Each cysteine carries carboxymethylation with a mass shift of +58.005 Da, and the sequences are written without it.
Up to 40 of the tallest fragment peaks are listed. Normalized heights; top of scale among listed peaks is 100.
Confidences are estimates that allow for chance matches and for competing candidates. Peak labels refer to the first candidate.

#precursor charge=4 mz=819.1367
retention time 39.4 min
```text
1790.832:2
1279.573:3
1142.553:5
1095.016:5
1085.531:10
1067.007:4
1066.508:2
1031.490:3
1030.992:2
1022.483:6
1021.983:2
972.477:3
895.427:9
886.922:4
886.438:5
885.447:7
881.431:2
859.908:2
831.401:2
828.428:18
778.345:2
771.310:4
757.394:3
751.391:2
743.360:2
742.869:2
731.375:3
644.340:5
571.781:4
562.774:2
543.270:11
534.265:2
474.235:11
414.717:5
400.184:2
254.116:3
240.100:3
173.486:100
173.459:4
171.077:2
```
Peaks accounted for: y4 at 474.235, y6 +GL at 644.340, y7 +S at 731.375, y8 +P at 828.428, y8^2+ at 414.717, y9 +G at 885.447, y10 +S at 972.477, y11 +P(ox) at 1085.531, y11^2+ at 543.270, y12 +G at 1142.553, y12^2+ at 571.781, b2 +GP(ox) at 171.077, b14 at 1279.573, b18^2+ at 831.401, b19^2+ +G at 859.908, b20^2+ +A at 895.427, b23^2+ +P(ox)GT at 1030.992, b24^2+ +A at 1066.508, b25^2+ +G at 1095.016, y11-H2O^2+ at 534.265, y12-H2O^2+ at 562.774, b3-H2O at 240.100, b20-NH3^2+ at 886.922, b23-H2O^2+ at 1021.983, b23-NH3^2+ at 1022.483, int P(ox)GTAG at 400.184, b23^2+ isotope at 1031.490, b24^2+ isotope at 1067.007
Shortlist:
1) GP(ox)SGPP(ox)GPDGNKGEP(ox)GVLGAP(ox)GTAGP(ox)SGPSGLP(ox)GER (prob. 35%)

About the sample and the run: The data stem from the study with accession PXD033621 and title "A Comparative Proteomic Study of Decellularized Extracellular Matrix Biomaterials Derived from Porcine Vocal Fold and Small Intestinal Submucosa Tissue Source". The sample under study is from Sus scrofa. The protein sample was treated with trypsin for digestion. Recorded on Orbitrap Fusion.